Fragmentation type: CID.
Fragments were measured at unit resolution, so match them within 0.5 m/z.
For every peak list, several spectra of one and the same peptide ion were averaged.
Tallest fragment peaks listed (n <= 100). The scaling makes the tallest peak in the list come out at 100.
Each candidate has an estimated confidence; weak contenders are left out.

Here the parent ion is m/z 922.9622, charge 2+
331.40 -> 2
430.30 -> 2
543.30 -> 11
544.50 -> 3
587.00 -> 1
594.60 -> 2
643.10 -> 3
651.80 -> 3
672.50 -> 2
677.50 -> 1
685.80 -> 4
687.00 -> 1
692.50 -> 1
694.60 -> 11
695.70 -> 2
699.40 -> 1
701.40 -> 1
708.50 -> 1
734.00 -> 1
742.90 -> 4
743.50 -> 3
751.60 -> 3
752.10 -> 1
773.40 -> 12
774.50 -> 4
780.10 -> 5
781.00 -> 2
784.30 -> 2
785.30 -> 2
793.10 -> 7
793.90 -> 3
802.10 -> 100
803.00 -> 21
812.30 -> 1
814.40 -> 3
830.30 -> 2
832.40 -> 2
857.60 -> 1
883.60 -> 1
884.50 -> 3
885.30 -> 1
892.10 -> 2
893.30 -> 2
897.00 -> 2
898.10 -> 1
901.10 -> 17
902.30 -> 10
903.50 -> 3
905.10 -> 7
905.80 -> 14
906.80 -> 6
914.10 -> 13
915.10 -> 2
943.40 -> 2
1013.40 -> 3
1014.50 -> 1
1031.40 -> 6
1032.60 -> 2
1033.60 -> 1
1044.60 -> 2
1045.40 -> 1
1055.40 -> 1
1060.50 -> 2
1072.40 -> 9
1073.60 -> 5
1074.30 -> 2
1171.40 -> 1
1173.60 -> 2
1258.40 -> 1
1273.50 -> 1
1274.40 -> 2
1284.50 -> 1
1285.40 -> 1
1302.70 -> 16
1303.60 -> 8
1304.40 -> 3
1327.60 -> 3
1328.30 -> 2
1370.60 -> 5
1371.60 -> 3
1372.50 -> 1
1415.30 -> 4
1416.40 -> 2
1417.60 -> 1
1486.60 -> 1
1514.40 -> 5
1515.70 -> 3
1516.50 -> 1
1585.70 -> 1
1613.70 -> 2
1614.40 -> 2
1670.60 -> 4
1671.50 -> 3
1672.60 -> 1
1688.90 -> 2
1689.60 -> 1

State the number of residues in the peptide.
Its length is 16 residues.

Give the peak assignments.
543.30 y5 | 694.60 y12++ | 773.40 y7 | 774.50 y7 M+1 | 802.10 y14++ | 814.40 b7 | 884.50 y8-H2O | 914.10 prec-H2O++ | 1013.40 y9-H2O | 1014.50 y9-H2O M+1 | 1031.40 y9 | 1032.60 y9 M+1 | 1072.40 b9 | 1073.60 b9 M+1 | 1302.70 b11 | 1303.60 b11 M+1 | 1370.60 y12-NH3 | 1371.60 y12-NH3 M+1 | 1514.40 b13 | 1613.70 b14 | 1670.60 b15 | 1671.50 b15 M+1

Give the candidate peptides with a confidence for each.
IETNPCREETEIVVGR (0.99)

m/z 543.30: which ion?
The signal at m/z 543.30 corresponds to y5, namely the last 5 residues (IVVGR), charge 1+.

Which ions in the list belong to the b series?
b7, b9, b11, b13, b14 and b15.